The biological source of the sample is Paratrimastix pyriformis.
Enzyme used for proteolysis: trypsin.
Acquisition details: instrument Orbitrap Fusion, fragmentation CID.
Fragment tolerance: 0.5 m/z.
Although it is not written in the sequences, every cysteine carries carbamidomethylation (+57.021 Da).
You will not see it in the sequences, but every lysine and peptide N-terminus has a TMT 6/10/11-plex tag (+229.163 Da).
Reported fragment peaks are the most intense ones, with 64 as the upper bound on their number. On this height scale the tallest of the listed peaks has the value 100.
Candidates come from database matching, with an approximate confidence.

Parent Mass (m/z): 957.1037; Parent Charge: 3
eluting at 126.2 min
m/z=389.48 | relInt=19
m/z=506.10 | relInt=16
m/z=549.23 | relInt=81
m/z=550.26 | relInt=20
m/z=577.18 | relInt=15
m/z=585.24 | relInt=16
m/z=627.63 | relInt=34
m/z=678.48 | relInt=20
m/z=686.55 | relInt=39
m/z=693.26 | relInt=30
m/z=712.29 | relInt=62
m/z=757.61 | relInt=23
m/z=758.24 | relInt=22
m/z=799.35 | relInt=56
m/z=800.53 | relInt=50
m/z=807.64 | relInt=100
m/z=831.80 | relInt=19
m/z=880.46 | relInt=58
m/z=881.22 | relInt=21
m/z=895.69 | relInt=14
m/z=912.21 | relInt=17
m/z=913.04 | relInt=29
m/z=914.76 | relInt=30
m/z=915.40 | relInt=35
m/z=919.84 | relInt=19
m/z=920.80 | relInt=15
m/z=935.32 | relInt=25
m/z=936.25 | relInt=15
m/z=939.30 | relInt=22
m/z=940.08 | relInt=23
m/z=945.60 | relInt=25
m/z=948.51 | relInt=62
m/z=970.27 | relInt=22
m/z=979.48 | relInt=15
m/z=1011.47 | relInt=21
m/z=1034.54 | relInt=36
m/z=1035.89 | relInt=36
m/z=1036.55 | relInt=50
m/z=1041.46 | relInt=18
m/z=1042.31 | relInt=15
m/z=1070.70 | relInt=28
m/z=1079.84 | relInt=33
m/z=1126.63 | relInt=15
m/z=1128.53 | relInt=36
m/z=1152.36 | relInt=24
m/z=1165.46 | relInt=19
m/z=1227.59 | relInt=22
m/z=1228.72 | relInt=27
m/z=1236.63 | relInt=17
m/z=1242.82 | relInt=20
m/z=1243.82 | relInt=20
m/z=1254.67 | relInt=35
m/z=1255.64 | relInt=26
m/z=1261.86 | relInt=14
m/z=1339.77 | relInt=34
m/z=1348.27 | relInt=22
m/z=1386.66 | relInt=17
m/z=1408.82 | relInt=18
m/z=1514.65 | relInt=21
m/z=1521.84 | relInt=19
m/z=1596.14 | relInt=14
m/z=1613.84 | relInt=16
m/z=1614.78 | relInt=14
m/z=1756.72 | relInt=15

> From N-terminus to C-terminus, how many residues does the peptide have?
Peptide length = 23 residues.

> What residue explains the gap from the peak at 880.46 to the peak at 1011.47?
With a residue mass of 131.04, methionine (M) matches the gap of 131.01.

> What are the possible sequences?
SPYSDTMDGAMEVQSEISYCTLR
Confidence: 99%

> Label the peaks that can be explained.
549.23 y4; 550.26 y4 13C; 577.18 b3; 678.48 y11++; 693.26 b11++; 712.29 y5; 758.24 b12++; 799.35 y6; 807.64 b13++; 880.46 b6; 914.76 b15++; 979.48 b16++; 1011.47 b7; 1035.89 b17++; 1041.46 y8; 1042.31 y8 13C; 1070.70 b18-H2O++; 1079.84 b18++; 1126.63 b8; 1128.53 y9; 1165.46 b9-H2O; 1228.72 y21++; 1254.67 b10; 1255.64 b10 13C; 1348.27 b22++; 1514.65 b12